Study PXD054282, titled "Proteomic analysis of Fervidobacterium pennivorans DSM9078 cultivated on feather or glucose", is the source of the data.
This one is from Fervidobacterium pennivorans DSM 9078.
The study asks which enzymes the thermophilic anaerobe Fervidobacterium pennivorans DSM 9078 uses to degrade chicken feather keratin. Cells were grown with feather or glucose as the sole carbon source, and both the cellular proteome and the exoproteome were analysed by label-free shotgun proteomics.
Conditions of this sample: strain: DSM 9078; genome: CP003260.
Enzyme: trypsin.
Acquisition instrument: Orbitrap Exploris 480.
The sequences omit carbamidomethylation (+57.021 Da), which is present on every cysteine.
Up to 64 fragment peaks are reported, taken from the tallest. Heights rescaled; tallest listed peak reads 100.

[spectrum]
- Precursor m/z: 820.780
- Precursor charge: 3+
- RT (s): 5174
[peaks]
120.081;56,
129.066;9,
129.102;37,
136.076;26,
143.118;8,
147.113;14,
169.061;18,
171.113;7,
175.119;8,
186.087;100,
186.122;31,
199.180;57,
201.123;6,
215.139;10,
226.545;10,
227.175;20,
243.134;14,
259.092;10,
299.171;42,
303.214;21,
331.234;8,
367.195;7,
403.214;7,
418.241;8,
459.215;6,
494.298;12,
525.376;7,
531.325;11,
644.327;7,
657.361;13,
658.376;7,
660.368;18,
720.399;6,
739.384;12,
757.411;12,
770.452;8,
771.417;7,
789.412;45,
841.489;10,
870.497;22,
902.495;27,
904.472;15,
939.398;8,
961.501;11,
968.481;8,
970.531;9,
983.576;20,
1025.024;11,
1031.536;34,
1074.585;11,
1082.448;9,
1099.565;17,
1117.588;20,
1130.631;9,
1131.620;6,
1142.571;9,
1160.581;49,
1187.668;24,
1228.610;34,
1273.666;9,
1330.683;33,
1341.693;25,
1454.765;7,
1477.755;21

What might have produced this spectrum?
IIGKLESEIFGIEEIEEIDRK
Reliability: 0.99

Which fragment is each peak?
y1 147.113, y2 303.214, y3 418.241, y4 531.325, y5 660.368, y6 789.412, y7 902.495, y8 1031.536, y9 1160.581, y10 1273.666, y11 1330.683, y12 1477.755, y12²⁺ 739.384, y16²⁺ 968.481, y17²⁺ 1025.024, y19²⁺ 1117.588, b2 227.175, b5 525.376, b8 870.497, b9 983.576, b11 1187.668, y1-H2O 129.102, y9-H2O 1142.571, b14-NH3²⁺ 771.417, a2 199.180, internal IG-CO 143.118, internal IG 171.113, internal GK 186.122, internal LE-CO 215.139, internal LE 243.134, internal EE 259.092, immonium F 120.081
Likely also present: GQIIEEEALYYALK [z=2] - b2 186.087, b3 299.171, y3 331.234, y4 494.298, y5 657.361, y8 970.531, y9 1099.565, y10 1228.610, y11 1341.693